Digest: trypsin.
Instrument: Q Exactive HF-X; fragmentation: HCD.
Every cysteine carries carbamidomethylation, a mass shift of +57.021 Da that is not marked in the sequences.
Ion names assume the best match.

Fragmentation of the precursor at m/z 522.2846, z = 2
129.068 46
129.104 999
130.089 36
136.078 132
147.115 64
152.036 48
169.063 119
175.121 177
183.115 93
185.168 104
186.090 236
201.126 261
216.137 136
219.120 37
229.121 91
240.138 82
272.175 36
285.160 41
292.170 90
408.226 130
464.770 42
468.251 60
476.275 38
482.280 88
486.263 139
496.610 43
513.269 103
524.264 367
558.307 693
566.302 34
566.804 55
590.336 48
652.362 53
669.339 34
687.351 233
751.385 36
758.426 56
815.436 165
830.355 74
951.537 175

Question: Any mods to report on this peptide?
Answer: No.

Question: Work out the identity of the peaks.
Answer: y1 (175.12), y5 (558.31), y6 (687.35), y7 2+ (408.23), y8 2+ (464.77), b2 (229.12), b4 (486.26), y6-H2O (669.34), b4-H2O (468.25), a2 (201.13)

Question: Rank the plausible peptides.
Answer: DLKEPATNR (confidence 99%)